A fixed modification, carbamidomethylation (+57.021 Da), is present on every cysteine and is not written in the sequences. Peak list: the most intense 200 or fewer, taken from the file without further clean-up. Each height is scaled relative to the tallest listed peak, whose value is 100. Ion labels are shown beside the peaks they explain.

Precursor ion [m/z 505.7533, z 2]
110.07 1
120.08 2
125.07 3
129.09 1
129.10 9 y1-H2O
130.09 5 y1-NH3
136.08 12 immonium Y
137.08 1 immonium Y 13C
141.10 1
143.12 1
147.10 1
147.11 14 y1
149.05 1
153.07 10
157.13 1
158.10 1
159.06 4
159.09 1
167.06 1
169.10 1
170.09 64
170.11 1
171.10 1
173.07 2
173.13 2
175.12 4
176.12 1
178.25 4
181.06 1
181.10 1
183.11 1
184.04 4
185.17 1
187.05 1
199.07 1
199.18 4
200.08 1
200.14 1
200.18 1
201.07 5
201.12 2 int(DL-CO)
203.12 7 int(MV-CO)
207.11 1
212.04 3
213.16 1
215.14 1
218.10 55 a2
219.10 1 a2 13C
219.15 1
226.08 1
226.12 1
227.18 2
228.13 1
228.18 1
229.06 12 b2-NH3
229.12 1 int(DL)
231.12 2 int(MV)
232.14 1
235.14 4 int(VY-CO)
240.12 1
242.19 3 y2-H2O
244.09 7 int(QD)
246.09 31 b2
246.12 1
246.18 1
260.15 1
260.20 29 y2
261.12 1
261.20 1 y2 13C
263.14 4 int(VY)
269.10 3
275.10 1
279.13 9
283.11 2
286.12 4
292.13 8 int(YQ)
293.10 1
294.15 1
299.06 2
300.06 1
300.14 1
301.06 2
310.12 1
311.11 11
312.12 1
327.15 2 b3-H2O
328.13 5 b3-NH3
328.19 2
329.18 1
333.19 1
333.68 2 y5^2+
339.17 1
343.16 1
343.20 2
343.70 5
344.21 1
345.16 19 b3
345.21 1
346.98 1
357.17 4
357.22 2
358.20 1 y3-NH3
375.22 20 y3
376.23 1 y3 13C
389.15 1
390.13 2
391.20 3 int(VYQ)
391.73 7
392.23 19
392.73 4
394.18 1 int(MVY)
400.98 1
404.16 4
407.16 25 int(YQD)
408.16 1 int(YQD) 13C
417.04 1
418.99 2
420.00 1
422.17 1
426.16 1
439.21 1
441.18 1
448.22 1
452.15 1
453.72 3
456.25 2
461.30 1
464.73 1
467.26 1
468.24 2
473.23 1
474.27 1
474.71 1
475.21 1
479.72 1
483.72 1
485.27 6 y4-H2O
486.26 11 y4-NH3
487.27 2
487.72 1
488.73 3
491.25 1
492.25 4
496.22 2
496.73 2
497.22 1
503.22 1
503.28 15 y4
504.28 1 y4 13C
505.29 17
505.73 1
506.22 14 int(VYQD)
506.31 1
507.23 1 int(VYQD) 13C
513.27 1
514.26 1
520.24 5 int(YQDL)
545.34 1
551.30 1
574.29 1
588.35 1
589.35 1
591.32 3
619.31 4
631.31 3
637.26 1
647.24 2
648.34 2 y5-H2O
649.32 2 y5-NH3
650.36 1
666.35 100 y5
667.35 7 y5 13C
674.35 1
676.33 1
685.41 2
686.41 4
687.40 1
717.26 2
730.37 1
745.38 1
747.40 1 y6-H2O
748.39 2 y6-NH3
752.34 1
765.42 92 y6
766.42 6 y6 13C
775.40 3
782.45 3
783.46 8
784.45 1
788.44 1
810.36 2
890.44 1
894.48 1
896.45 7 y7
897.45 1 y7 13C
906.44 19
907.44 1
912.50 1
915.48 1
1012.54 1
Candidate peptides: {"NMVYQDLK": "very strong"}
Elemental formula: C44H71N11O14S | Monoisotopic mass: 1009.4903 Da | Precursor error: +1.8 ppm | Order taken from the database: none

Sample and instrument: The sample comes from Moorella thermoacetica ATCC 39073. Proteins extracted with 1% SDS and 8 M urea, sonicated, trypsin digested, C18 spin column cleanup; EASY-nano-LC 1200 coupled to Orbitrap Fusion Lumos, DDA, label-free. Experimental condition: strain: ATCC 39073. Digestion enzyme: trypsin. Mass spectrometer Orbitrap Fusion Lumos, fragmentation HCD.